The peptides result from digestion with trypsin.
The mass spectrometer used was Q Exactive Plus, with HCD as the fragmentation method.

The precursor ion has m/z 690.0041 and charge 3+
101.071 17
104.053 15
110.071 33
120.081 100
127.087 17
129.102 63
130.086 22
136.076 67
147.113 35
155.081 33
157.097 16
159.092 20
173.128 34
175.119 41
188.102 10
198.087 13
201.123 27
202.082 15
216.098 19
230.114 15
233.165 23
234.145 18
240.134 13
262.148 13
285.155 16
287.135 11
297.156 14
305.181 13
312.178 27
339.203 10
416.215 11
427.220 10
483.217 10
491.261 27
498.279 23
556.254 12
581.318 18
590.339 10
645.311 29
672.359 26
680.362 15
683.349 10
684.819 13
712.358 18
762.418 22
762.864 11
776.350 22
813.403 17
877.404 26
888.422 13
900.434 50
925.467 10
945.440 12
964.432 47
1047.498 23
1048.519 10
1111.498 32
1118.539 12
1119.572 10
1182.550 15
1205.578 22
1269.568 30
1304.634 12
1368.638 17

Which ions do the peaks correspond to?
175.12 y1 +R
312.18 y2 +H
498.28 y4 +SV
645.31 y5 +M(ox)
776.35 y6 +M
877.40 y7 +T
964.43 y8 +S
1111.50 y9 +F
556.25 y9 2+
1182.55 y10 +A
1269.57 y11 +S
1368.64 y12 +V
684.82 y12 2+
762.86 y14 2+ +GV
201.12 b2 +LS
416.22 b4 +NT
581.32 y5-CH4SO
712.36 y6-CH4SO
813.40 y7-CH4SO
900.43 y8-CH4SO
1047.50 y9-CH4SO
1118.54 y10-CH4SO
1205.58 y11-CH4SO
1304.63 y12-CH4SO
297.16 b3-H2O
173.13 a2
129.10 int GV-CO
157.10 int GV
188.10 int NT-CO
198.09 int NT-H2O
202.08 int SN
216.10 int NT
230.11 int TQ
285.16 int QGV
287.14 int TQG
101.07 imm. Q
104.05 imm. M
110.07 imm. H
120.08 imm. F

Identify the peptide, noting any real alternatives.
LSNTQGVVSAFSTMM(ox)SVHR (very likely, 95%)

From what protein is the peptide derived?
ATP synthase peripheral stalk subunit OSCP, mitochondrial (ATP5PO, P48047), residues 118 to 136.